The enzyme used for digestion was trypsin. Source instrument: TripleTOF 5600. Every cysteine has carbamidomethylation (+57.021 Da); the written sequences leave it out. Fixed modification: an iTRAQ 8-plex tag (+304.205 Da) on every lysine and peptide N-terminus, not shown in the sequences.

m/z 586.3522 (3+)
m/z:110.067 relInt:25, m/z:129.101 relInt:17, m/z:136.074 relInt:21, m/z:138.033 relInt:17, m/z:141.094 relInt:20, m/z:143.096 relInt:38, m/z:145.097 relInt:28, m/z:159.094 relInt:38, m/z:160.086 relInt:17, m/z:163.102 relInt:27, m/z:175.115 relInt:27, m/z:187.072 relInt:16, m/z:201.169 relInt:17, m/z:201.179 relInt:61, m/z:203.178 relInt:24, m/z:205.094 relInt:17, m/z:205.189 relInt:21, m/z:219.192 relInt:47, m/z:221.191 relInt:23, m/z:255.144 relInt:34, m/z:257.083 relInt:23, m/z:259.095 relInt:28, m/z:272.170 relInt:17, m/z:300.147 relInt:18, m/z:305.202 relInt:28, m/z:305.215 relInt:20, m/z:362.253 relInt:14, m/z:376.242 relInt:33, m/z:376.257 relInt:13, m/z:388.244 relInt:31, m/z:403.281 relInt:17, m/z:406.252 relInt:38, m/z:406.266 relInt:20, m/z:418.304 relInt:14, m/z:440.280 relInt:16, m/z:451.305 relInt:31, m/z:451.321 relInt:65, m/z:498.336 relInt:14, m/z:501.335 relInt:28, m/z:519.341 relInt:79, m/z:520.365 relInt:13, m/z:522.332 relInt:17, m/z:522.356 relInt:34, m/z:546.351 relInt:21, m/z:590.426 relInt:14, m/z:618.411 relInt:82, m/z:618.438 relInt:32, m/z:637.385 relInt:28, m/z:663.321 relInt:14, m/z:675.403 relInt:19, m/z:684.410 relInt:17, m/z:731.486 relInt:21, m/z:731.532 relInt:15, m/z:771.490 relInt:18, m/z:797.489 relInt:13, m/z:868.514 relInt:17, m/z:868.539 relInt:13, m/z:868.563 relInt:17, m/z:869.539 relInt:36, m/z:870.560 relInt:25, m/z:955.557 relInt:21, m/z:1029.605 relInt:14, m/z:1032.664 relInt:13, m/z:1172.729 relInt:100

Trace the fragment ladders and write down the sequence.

Precursor at m/z 586.3522 and 3+, hence neutral mass 1756.035 Da.

From the C-terminus, the y series, with water plus one proton (19.018) as its origin:
y1 451.321: +432.303 = K(+304.21)
y2 522.356: +71.035 = A
y3 637.385: +115.029 = D
Last y ion to MH+: 1119.66 = residues left unassigned

b series, read from the N-terminus, starting from a proton (1.007):
b1 406.266: +405.259 = T with the terminal +304.21
b2 519.341: +113.075 = L/I
b3 618.411: +99.070 = V
b4 731.486: +113.075 = L/I

Between the cleavages of b 731.486 and y 637.385, by the precursor mass: 389.18 = residues left unassigned

Result: TLVL[gap 389.18]DAK, incomplete where a mass is shown. L = Leu or Ile.

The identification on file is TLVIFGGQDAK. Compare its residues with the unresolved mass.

389.18 Da is FGGQ, whose residues add up to 389.170.
Peptide mass: 1756.034 Da (calculated).

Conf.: confident
Assigned peaks: 451.321 -> y1, 522.356 -> y2, 637.385 -> y3, 406.266 -> b1, 519.341 -> b2, 618.411 -> b3, 731.486 -> b4, 501.335 -> b2-H2O, 590.426 -> a3, 305.215 -> cleaved tag